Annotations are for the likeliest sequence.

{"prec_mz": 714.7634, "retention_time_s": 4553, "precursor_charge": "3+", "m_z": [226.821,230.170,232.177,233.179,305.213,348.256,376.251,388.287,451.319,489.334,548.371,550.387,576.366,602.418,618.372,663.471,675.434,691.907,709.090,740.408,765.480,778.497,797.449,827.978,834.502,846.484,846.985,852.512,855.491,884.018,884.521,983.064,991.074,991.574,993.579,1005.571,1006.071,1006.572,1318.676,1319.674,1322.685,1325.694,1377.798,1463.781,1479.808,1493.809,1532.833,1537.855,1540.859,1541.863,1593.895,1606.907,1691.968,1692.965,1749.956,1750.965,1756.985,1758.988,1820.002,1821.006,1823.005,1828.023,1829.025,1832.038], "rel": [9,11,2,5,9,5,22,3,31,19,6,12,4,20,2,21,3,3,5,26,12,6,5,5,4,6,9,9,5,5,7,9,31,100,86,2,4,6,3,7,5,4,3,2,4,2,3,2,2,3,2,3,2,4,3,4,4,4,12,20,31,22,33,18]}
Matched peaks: 451.319 is y1 | 550.387 is y2 | 663.471 is y3 | 778.497 is y4 | 1377.798 is y9 | 1540.859 is y10 | 884.018 is y12^2 | 376.251 is b1 | 489.334 is b2 | 602.418 is b3 | 765.480 is b4 | 852.512 is b5 | 618.372 is b8^2 | 1479.808 is b10 | 740.408 is b10^2 | 1691.968 is b12 | 846.484 is b12^2 | 834.502 is b5-H2O | 348.256 is a1 | 709.090 is p-NH3^3 | 305.213 is whole tag | 846.985 is b12^2 M+1 | 884.521 is y12^2 M+1 | 1541.863 is y10 M+1 | 1692.965 is b12 M+1
First choice: [TMTpro]-ALLYSINREDLVK[TMTpro], probability 0.99
Mods: a TMTpro tag on the N-terminus and a TMTpro tag on K13; Chemical formula: C85[13C]14H166N20[15N]4O27; Theoretical neutral mass: 2141.2705 Da; Mass error: -1.0 ppm; Share of listed intensity explained: 34%; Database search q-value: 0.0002; Protein match: ABC transporter, substrate binding protein (appA, Q6ML31); Precursor neutral mass: 2141.268 Da

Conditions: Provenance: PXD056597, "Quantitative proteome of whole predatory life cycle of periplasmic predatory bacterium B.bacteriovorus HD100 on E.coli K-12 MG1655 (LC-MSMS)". The biological material was derived from Bdellovibrio bacteriovorus HD100. The sample: strain: HD100 and K-12 MG1655; material: cell pellet; genotype: wild type; medium: Ca/HEPES buffer. The proteins had been digested by trypsin. Note that the instrument was Orbitrap Fusion Lumos.